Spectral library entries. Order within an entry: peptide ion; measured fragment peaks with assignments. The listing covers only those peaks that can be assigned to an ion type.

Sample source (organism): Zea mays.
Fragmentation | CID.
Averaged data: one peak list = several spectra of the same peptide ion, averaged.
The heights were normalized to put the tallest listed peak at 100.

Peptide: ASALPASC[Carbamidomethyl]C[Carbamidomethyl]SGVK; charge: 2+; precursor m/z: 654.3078
965.4045 100 <y9>
483.2045 30 <y9++>
797.3158 11 <y7>
868.3531 11 <y8>
315.1963 8 <a4>
212.0990 7 <b3-H2O>
343.1907 7 <b4>
230.1088 6 <b3>
539.7461 6 <y10++>
710.2851 4 <y6>
1078.4883 3 <y10>
947.3944 2 <y9-H2O>
550.2565 2 <y5>
1149.5240 2 <y11>
663.2128 1 <internal PASC[Carbamidomethyl]C[Carbamidomethyl]S>
511.2783 1 <b6>
Match probability: 99%

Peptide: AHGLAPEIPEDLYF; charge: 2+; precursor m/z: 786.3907
789.4154 100 <b8>
783.3457 59 <y6>
565.7687 38 <b11++>
1243.6189 32 <b12>
1130.5345 19 <b11>
676.3333 17 <b7>
342.1238 16 <internal PED>
450.2374 16 <b5>
622.8161 16 <b12++ isotope>
622.3102 14 <b12++>
703.8427 14 <b13++>
329.1444 13 <y2>
618.2651 10 <internal PEDLY>
1122.5225 8 <y9>
761.4165 7 <a8>
777.3870 6 <prec-H2O++>
765.3329 4 <y6-H2O>
771.4086 4 <b8-H2O>
266.1222 3 <b3>
1406.6844 3 <b13>
227.1018 3 <internal PE>
619.2769 3 <internal PEDLY isotope>
896.4273 3 <y7>
422.2497 3 <a5>
432.2282 2 <b5-H2O>
557.2574 2 <y4>
Match probability: 99%